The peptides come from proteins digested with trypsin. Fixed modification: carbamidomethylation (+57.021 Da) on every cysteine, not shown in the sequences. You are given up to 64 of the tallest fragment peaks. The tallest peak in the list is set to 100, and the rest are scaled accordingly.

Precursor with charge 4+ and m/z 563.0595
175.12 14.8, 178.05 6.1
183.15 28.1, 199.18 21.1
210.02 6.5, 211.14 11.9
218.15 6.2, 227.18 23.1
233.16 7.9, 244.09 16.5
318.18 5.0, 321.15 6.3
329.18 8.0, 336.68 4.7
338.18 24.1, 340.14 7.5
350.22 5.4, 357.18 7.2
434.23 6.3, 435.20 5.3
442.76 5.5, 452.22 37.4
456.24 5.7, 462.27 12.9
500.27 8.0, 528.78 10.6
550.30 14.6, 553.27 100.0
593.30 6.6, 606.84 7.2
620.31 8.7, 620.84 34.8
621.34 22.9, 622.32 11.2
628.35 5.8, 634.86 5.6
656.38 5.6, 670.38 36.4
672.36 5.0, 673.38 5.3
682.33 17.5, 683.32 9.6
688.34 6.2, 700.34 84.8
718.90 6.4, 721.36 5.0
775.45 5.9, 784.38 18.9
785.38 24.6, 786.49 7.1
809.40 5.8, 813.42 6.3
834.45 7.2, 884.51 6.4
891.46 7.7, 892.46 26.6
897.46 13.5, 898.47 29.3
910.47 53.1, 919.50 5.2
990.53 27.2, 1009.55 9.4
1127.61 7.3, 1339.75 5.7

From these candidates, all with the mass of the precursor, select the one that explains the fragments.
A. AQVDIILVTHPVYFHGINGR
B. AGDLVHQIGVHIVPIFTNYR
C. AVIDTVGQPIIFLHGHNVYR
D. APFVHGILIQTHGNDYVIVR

B (AGDLVHQIGVHIVPIFTNYR).

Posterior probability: 99%
Fragment ions: {"y1+": 175.12, "int PI-CO": 183.15, "int PI": 211.14, "b3+": 244.09, "y2-NH3+": 321.15, "a4+": 329.18, "y2+": 338.18, "int LVH": 350.22, "b4+": 357.18, "y3-NH3+": 435.20, "y3+": 452.22, "b5+": 456.24, "y4+": 553.27, "b6+": 593.30, "b12++": 620.84, "y10-H2O++": 621.34, "b13++": 670.38, "y5-H2O+": 682.33, "y5+": 700.34, "b14++": 718.90, "b7+": 721.36, "b15++": 775.45, "y6+": 813.42, "b8+": 834.45, "b9+": 891.46, "y7-H2O+": 892.46, "y7+": 910.47, "b10+": 990.53, "y8+": 1009.55, "b13+": 1339.75}